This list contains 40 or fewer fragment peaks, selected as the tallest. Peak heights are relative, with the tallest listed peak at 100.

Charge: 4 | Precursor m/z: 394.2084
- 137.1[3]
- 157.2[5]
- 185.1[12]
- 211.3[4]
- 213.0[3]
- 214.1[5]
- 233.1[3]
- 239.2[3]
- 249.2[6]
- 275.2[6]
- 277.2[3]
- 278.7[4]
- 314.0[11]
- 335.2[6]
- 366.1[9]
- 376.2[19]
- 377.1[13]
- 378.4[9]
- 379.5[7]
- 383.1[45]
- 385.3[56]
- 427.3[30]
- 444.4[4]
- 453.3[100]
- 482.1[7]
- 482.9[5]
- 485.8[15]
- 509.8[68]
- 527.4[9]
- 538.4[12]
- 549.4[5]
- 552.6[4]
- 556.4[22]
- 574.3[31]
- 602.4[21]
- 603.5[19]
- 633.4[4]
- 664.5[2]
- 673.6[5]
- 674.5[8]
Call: THNMK[+8.0142]DGIIELER[+10.0083]
Estimated confidence: 0.99
Mods: a heavy SILAC label on K5 and a heavy SILAC label on R13 | Chemical formula: C53[13C]12H110N14[15N]6O22S | Calculated monoisotopic mass: 1572.8049 Da | Precursor mass error: -0.3 ppm | Backbone bonds with an ion: 6 of 12 | Precursor neutral mass: 1572.804 Da
Labelled peaks: 185.1 y1, 211.3 a2, 214.1 y3(2+), 239.2 b2, 278.7 y4(2+), 314.0 y2, 427.3 y3, 453.3 b8(2+), 509.8 b9(2+), 538.4 y4-H2O, 556.4 y4, 574.3 b10(2+), 602.4 b5-H2O or y10-H2O(2+)

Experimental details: Sample from Staphylococcus aureus subsp. aureus str. Newman. The sample: strain: Newman; material: cells; medium: chemically defined medium without methionine; treatment: methionine addition after methionine deprivation; dose: 10 mM methionine. Peptides were generated by digestion with trypsin. MS2 resolution: low (0.5 m/z tolerance).